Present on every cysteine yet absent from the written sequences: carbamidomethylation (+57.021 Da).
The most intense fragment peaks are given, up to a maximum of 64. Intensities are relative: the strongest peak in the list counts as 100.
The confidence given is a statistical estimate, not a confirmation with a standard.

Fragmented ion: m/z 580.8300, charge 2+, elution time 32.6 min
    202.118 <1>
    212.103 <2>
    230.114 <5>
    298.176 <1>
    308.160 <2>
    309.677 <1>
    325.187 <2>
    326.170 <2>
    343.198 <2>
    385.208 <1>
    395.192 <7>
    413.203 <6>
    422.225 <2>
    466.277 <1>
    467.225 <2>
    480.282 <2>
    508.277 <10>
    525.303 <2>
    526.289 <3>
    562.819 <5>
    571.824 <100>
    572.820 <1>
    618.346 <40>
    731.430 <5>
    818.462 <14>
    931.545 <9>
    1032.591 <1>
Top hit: QTISLPVSTSK
Posterior probability: 0.99
Formula: C50H89N13O18
Precursor error: +0.5 ppm
Measured neutral mass: 1159.645 Da
Order taken from the database: P6-V7, S8-K11
Ions assigned: 202.118 (a2); 212.103 (b2-H2O); 230.114 (b2); 298.176 (int. SLP); 309.677 (y6^2); 325.187 (b3-H2O); 326.170 (b3-NH3); 343.198 (b3); 385.208 (int. PVST); 413.203 (b4-NH3); 422.225 (y4); 466.277 (y9^2); 525.303 (b5-H2O); 526.289 (b5-NH3); 571.824 (p-H2O^2); 618.346 (y6); 731.430 (y7); 818.462 (y8); 931.545 (y9); 1032.591 (y10)

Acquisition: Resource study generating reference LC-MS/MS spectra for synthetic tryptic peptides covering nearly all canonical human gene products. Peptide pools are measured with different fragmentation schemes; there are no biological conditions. Sample details: run type: standard. Frag. method: HCD. Source: synthetic peptides.